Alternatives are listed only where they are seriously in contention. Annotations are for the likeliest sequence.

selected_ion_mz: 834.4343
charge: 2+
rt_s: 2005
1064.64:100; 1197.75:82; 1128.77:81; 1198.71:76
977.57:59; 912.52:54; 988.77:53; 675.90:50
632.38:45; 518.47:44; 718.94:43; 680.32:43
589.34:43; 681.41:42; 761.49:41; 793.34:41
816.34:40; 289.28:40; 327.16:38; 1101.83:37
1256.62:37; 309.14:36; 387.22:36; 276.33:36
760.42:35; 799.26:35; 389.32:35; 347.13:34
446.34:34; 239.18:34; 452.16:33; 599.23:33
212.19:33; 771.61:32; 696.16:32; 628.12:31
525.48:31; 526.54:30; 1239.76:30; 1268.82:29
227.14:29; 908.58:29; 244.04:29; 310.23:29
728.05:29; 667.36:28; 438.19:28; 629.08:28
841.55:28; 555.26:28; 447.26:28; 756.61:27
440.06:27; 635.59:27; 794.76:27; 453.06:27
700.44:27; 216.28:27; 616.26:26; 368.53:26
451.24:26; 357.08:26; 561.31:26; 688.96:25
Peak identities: y2 +EK 276.33, y5 +DIQ 632.38, y6 +K 760.42, y7++ +D 438.19, y8 +I 988.77, y9 +L 1101.83, b6 680.32, b7 +I 793.34, b8 +D 908.58
Peptide: TAQEHLIDKDIQEK
Chance of being right: 0.99
Modified residues: none
Molecular formula: C71H118N20O26
Theoretical neutral mass: 1666.8526 Da
Mass error: +0.9 ppm
Matched intensity: 15%
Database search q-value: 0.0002
Protein match: RNA helicase (DR_0335, Q9RXH8)
Protein's organism: Deinococcus radiodurans

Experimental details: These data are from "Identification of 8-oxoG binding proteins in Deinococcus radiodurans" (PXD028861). Sample: Deinococcus radiodurans R1 = ATCC 13939 = DSM 20539. The digestion used trypsin. The fragmentation method was HCD. Expect fragment mass errors of up to 0.5 m/z.